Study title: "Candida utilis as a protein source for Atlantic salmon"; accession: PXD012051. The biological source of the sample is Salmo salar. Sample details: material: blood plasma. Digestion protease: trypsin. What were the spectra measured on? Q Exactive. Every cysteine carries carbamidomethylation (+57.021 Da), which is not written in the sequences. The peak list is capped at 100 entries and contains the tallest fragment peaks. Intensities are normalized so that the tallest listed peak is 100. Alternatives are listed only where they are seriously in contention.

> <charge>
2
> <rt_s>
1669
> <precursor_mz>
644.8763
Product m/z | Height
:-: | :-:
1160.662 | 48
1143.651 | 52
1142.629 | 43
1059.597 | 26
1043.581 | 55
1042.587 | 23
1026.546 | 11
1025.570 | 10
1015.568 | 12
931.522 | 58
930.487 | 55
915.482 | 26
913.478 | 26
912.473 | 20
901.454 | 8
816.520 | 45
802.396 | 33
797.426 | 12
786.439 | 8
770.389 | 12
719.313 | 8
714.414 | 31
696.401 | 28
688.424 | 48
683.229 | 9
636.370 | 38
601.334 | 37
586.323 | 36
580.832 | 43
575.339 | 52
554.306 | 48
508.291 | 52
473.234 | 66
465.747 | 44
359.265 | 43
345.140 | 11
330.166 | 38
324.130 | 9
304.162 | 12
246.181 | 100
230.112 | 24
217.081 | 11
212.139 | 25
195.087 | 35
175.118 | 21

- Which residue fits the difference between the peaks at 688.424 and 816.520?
  The gap is 128.096, which matches lysine (K), residue mass 128.095.

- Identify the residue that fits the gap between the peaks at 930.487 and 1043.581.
  A residue mass of 113.084, that of leucine or isoleucine (L/I), matches the observed gap of 113.094.

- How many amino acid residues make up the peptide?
  The peptide is 11 residues long.

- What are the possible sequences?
  KTQDKITDIVK
Confidence: 99%
Runners-up: none close

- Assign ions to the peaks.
  212.139 [b(2)-H2O+] | 217.081 [int TD] | 230.112 [int TQ] | 246.181 [y(2)+] | 330.166 [int ITD] | 345.140 [int TQD] | 359.265 [y(3)+] | 465.747 [b(8)++] | 473.234 [b(4)+] | 575.339 [y(5)+] | 580.832 [y(10)++] | 601.334 [b(5)+] | 636.370 [precursor-NH3++] | 688.424 [y(6)+] | 696.401 [b(6)-H2O+] | 714.414 [b(6)+] | 816.520 [y(7)+] | 912.473 [b(8)-H2O+] | 930.487 [b(8)+] | 1025.570 [b(9)-H2O+] | 1026.546 [b(9)-NH3+] | 1042.587 [y(9)-NH3+] | 1043.581 [b(9)+] | 1059.597 [y(9)+] | 1142.629 [b(10)+] | 1160.662 [y(10)+]

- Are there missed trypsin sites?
  Missed cleavage count: 2; located after K1 and K5.

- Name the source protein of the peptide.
  Alpha-1-antitrypsin homolog (LOC106608112, A0A1S3SAE4), residues 196 to 206.

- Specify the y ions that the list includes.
  y2, y3, y5, y6, y7, y9 and y10.